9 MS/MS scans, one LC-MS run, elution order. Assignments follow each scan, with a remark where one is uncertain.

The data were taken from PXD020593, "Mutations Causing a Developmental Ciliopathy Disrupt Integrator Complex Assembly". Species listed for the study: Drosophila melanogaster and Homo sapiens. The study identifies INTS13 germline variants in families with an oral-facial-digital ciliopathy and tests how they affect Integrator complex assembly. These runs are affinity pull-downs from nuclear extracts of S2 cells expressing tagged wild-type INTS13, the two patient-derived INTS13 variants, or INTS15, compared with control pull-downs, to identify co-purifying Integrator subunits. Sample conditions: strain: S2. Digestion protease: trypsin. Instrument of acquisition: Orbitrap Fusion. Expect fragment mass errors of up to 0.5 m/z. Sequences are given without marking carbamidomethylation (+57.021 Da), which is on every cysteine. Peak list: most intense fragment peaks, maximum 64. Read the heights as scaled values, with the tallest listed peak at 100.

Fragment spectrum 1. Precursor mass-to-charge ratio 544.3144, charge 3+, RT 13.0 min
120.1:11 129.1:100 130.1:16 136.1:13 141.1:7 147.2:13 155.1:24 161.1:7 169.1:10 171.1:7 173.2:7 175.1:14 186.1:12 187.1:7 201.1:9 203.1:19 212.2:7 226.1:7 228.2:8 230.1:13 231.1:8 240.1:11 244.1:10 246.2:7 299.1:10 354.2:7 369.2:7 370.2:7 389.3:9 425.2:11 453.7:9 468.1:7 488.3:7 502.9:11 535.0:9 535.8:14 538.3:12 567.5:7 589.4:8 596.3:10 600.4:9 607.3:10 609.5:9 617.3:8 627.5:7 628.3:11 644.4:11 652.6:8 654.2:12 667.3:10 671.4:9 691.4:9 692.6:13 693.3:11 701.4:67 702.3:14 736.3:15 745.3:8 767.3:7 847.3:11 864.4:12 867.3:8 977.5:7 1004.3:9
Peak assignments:
| m/z | ion |
|---|---|
| 129.1 | y1-H2O |
| 701.4 | y13^2 |
| 736.3 | y6 |
| 147.2 | y1 |
| 230.1 | b2 |
| 538.3 | precursor-H2O^3 |
| 864.4 | y7 |
| 654.2 | b7 |
| 120.1 | immonium F |
| 299.1 | a3 |
| 389.3 | y3 |
| 617.3 | y11^2 |
| 589.4 | y5 |
| 212.2 | b2-H2O |
| 767.3 | b8 |
| 977.5 | y8 |
| 488.3 | y4 |
| 370.2 | a4 |
| 468.1 | y13^3 |
Leading candidate: TKPAANAIQFTVNKK, probability 99%
Precursor error: +0.7 ppm
From protein: Ribonucleoside-diphosphate reductase large subunit (RnrL, P48591)
Species: Drosophila melanogaster
Order not fixed by the main ion series: T1-K2, P3-A4, A5-A7, N13-K14

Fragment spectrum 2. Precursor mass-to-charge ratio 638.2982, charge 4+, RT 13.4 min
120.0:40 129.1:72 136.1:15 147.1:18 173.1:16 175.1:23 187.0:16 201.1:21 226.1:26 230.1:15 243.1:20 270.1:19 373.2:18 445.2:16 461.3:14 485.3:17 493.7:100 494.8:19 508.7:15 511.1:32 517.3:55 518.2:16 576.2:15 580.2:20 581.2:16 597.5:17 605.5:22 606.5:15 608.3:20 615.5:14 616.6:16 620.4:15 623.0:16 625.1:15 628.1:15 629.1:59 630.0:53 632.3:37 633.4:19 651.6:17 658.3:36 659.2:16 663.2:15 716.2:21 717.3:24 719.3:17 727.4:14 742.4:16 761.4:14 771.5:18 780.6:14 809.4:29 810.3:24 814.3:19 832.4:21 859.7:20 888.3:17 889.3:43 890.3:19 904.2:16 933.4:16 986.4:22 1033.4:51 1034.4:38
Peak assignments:
| m/z | ion |
|---|---|
| 493.7 | y9^2 |
| 129.1 | a1 |
| 889.3 | y8 |
| 120.0 | immonium F |
| 658.3 | b6 |
| 511.1 | b5 |
| 809.4 | y15^2 |
| 175.1 | y1 |
| 986.4 | y9 |
| 832.4 | b8 |
| 716.2 | y13^2 |
| 608.3 | y11^2 |
| 859.7 | y16^2 |
| 814.3 | b8-H2O |
| 270.1 | b2 |
| 890.3 | y8 isotope |
| 373.2 | b7^2 |
| 651.6 | y12^2 |
| 659.2 | b6 isotope |
| 445.2 | y8^2 |
| 933.4 | b9 |
| 625.1 | b12^2 |
| 663.2 | y6 |
| 576.2 | y5 |
Leading candidate: RLPGSFSSTGEESDNPPESSGEKR, probability 99%
Precursor error: +0.3 ppm
From protein: GH23228p (shn, Q8SZT5)
Species: Drosophila melanogaster
Order not fixed by the main ion series: R1-L2, P3-S5, G10-E11, D14-N15, P17-E18, S20-K23

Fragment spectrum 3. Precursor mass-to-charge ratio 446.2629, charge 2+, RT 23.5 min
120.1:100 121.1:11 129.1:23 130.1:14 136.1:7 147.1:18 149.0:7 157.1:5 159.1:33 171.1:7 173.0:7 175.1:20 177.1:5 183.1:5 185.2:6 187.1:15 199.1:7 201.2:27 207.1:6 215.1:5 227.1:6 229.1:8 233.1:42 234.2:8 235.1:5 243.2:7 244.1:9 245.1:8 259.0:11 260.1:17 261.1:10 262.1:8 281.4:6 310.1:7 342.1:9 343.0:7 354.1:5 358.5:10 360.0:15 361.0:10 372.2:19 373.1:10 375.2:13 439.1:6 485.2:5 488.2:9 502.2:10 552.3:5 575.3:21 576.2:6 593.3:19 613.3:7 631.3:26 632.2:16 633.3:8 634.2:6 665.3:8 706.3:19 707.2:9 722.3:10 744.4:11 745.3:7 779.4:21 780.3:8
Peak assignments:
| m/z | ion |
|---|---|
| 233.1 | a2 |
| 631.3 | y5 |
| 129.1 | y1-H2O |
| 372.2 | b3-H2O |
| 147.1 | y1 |
| 260.1 | y2 |
| 744.4 | y6 |
| 261.1 | b2 |
| 502.2 | y4 |
| 613.3 | y5-H2O |
| 485.2 | y4-NH3 |
Leading candidate: FIEELIK, probability 95%
Precursor error: -0.1 ppm
Order not fixed by the main ion series: E4-L5

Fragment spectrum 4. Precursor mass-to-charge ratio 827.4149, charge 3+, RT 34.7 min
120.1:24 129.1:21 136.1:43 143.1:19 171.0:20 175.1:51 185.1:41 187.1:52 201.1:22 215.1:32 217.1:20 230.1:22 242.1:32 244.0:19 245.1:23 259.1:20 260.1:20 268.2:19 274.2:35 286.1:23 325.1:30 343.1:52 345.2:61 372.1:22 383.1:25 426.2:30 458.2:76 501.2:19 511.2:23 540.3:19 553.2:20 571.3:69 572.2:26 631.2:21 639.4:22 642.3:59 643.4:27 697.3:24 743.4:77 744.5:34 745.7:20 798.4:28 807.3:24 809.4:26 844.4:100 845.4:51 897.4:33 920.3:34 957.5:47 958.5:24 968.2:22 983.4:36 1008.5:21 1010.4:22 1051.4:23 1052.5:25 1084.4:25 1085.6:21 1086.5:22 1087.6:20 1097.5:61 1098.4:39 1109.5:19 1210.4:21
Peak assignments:
| m/z | ion |
|---|---|
| 844.4 | y8 |
| 743.4 | y7 |
| 458.2 | y4 |
| 571.3 | y5 |
| 345.2 | y3 |
| 642.3 | y6 |
| 343.1 | b4 |
| 175.1 | y1 |
| 845.4 | y8 isotope |
| 957.5 | y9 |
| 136.1 | immonium Y |
| 274.2 | y2 |
| 920.3 | b17^2 |
| 744.5 | y7 isotope |
| 242.1 | b3 |
| 325.1 | b4-H2O |
| 643.4 | y6 isotope |
| 572.2 | y5 isotope |
| 958.5 | y9 isotope |
| 286.1 | y5^2 |
| 511.2 | b5-H2O |
| 639.4 | b7-H2O |
| 1086.5 | y10 |
| 372.1 | y7^2 |
| 553.2 | y5-H2O |
| 143.1 | b2 |
| 501.2 | a5 |
Leading candidate: AAVTWGAQDYSDEELTTALLAVR, probability 99%
Precursor error: -0.1 ppm
From protein: E3 SUMO-protein ligase RanBP2 (Nup358, A0A0B4K7J2)
Species: Drosophila melanogaster
Order not fixed by the main ion series: W5-E13

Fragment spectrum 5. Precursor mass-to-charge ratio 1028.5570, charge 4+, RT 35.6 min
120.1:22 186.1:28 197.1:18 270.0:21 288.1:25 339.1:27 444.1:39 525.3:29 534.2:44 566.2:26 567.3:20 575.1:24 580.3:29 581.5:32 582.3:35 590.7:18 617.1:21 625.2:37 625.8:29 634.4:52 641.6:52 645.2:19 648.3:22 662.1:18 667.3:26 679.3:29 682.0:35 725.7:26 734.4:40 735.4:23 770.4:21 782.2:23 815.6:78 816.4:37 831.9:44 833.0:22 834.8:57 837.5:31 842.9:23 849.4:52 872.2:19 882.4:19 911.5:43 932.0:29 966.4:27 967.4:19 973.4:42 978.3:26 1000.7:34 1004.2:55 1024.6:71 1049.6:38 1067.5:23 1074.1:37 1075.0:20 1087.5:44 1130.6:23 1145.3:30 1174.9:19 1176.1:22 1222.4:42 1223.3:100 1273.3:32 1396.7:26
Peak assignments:
| m/z | ion |
|---|---|
| 815.6 | y21^3 |
| 641.6 | y10^2 |
| 849.4 | y22^3 |
| 831.9 | y14^2 |
| 911.5 | y24^3 |
| 1222.4 | y21^2 |
| 1049.6 | y28^3 or b10-H2O |
| 1074.1 | y18^2 |
| 1000.7 | y17^2 |
| 1273.3 | y22^2 |
| 837.5 | b8 |
| 1145.3 | y31^3 |
| 679.3 | b6 |
| 932.0 | y16^2 |
| 966.4 | b9 |
| 566.2 | b5 |
| 288.1 | y2 |
| 1130.6 | y19^2 |
| 1067.5 | b10 |
| 1176.1 | b22^2 |
| 120.1 | immonium F |
| 270.0 | y2-H2O |
| 770.4 | y6 |
| 967.4 | b9 isotope |
| 882.4 | y23^3 |
| 197.1 | b2 |
Leading candidate: VPLQQISAETLSISVTPSIFHTVPQGVHMQDIQQLLR, probability 98%
Precursor error: +1.3 ppm
From protein: Rho GTPase activating protein at 16F, isoform E (RhoGAP16F, X2JCF3)
Species: Drosophila melanogaster
Order not fixed by the main ion series: V1-P2, L3-Q5, S7-A8, L11-I13, P17-S18, P24-V27, H28-D31, I32-L35, L36-R37

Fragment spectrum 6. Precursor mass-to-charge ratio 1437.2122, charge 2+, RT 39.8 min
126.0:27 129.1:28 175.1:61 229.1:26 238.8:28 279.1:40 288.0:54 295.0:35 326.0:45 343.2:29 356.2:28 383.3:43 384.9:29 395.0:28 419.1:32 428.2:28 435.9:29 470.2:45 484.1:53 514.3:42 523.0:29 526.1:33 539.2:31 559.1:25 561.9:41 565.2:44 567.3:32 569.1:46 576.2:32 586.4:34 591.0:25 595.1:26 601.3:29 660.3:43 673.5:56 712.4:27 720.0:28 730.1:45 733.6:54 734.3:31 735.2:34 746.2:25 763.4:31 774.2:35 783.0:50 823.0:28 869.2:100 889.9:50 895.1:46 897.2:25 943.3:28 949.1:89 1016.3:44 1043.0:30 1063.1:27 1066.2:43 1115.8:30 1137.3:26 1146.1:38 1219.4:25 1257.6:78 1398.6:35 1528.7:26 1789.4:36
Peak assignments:
| m/z | ion |
|---|---|
| 949.1 | b8 |
| 1257.6 | y11 |
| 175.1 | y1 |
| 288.0 | y2 |
| 660.3 | y6 |
| 774.2 | y7 |
| 735.2 | a7 |
| 763.4 | b7 |
| 559.1 | b5-H2O |
Leading candidate: TACEDGEWLNGLQAALELQNVATTLR, probability 90%
Precursor error: +2.5 ppm
From protein: ATP-dependent DNA helicase II subunit 2 (ku80, L0CRJ6)
Species: Drosophila melanogaster
Order not fixed by the main ion series: T1-E7, L9-A15, L16-Q19, V21-T24

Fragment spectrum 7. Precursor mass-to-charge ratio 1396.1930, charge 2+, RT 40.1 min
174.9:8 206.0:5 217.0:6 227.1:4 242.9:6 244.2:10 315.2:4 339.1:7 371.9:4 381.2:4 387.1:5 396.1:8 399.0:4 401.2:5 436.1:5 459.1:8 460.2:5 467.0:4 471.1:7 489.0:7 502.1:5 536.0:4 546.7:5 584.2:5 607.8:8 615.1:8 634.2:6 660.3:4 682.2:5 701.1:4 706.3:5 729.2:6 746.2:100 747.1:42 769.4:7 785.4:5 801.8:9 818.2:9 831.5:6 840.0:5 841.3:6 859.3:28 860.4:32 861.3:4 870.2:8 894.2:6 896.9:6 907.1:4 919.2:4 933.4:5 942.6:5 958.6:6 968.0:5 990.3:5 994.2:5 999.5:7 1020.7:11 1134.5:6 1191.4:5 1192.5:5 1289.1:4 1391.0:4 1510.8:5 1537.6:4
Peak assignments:
| m/z | ion |
|---|---|
| 746.2 | y7 |
| 747.1 | y7 isotope |
| 859.3 | y8 |
| 174.9 | y1 |
| 870.2 | y16-H2O^2 or y16-NH3^2 |
| 459.1 | b4 |
| 729.2 | y7-NH3 |
| 242.9 | b2 |
| 841.3 | y8-H2O |
| 785.4 | b7 |
| 371.9 | b3 |
Leading candidate: NQESNLVSYLTDLDQLVIPSSDANR, probability 90%
Precursor error: +1.5 ppm
From protein: Insulator binding factor 2 (Ibf2, Q9VHG6)
Species: Drosophila melanogaster
Order not fixed by the main ion series: N1-Q2, N5-V7, S8-V17, P19-N24

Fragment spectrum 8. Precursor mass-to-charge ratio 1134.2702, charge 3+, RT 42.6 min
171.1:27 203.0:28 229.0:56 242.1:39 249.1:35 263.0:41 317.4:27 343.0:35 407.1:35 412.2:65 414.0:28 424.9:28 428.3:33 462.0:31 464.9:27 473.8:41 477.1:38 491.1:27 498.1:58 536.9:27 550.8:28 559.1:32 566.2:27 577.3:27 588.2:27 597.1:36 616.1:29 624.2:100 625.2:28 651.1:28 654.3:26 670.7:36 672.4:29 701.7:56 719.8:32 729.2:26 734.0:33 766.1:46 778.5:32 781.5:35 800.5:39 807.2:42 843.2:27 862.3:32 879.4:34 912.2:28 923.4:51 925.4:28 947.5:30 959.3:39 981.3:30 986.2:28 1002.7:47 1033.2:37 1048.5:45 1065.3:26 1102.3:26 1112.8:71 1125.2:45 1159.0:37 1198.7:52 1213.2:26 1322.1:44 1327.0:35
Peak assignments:
| m/z | ion |
|---|---|
| 624.2 | y5 |
| 412.2 | b4 |
| 242.1 | b2 |
| 781.5 | b7 |
| 625.2 | y5 isotope |
| 171.1 | b3^2 |
| 577.3 | b11^2 |
Leading candidate: IQVAIQQLSTAGNNVDINVEDLTQLVTQFTK, probability 60%; alternatively other, probability 40%

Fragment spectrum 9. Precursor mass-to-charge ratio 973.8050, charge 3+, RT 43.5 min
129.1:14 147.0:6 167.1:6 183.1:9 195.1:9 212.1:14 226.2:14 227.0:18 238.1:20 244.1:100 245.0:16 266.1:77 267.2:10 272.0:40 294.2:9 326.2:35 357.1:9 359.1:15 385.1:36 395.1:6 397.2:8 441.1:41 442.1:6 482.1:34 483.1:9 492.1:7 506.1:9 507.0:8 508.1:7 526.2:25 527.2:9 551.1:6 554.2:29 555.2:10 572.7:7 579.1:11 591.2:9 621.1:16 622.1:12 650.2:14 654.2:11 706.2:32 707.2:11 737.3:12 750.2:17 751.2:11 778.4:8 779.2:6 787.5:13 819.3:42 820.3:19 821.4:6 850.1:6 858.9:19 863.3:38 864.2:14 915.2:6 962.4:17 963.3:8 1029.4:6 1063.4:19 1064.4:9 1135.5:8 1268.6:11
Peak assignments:
| m/z | ion |
|---|---|
| 244.1 | y2 |
| 272.0 | b2 |
| 863.3 | y7 |
| 385.1 | b3 |
| 482.1 | b4 |
| 1063.4 | y9 |
| 858.9 | y15^2 |
| 227.0 | y2-NH3 |
| 962.4 | y8 |
| 750.2 | y6 |
| 621.1 | y5 |
| 359.1 | y3 |
| 650.2 | b6 |
| 864.2 | y7 isotope |
| 129.1 | y1-H2O |
| 1268.6 | y23^2 |
| 579.1 | b5 |
| 506.1 | y4 |
| 483.1 | b4 isotope |
| 357.1 | a3 |
| 1064.4 | y9 isotope |
| 963.3 | y8 isotope |
| 1135.5 | y20^2 |
| 1029.4 | b19^2 |
| 915.2 | y16^2 |
| 147.0 | y1 |
| 551.1 | a5 |
Leading candidate: [Gln->pyro-Glu]-QCLPPAPEVDIPIDAEQTVLEDFDPK, probability 99%
Precursor error: +1.2 ppm
From protein: DnaJ-like-2, isoform A (Droj2, Q9VFV9)
Species: Drosophila melanogaster
Order not fixed by the main ion series: Q1-C2, P7-D10, P12-Q17